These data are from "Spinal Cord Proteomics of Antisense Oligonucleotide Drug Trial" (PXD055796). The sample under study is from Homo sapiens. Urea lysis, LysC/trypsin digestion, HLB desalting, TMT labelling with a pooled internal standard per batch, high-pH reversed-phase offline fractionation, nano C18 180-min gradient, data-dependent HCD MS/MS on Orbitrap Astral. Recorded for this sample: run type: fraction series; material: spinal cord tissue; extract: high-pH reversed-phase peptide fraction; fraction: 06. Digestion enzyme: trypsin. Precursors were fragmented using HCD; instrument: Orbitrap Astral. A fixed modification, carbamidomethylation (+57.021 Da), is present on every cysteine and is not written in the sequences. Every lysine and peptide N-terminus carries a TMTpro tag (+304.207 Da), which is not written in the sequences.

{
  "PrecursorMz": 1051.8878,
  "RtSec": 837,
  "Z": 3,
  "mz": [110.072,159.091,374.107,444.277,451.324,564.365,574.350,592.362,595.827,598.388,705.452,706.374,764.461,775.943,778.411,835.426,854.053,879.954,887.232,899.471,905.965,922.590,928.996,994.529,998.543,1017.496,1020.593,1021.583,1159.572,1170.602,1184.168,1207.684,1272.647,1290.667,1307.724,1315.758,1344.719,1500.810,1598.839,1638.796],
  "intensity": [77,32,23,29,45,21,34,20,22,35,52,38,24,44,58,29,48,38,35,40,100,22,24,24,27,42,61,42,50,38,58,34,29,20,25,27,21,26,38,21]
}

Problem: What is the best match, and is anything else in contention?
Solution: STVLSLDWHPN[Deamidated]NVLLAAGSCDFK
Certainty: 0.85
Not ruled out: STVLSLDWHPNN[Deamidated]VLLAAGSCDFK 0.05
Same sequence; the site is what is uncertain.

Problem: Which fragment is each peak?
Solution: [(110.07, "Imm-H"), (159.09, "Imm-W"), (451.32, "y1"), (564.37, "a3"), (574.35, "b3-18"), (592.36, "b3"), (598.39, "y2"), (705.45, "b4"), (778.41, "b11^2"), (835.43, "b12^2"), (905.97, "y14^2"), (1017.50, "y6"), (1020.59, "b7"), (1159.57, "y8"), (1272.65, "y9"), (1598.84, "y12")]

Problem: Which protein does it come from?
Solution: Actin-related protein 2/3 complex subunit 1A (ARPC1A, Q92747), residues 143 to 165; number of other genes with the same peptide: 1.

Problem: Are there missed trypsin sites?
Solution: Missed sites: 0.

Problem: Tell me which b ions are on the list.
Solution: b3, b4, b7, b11 and b12.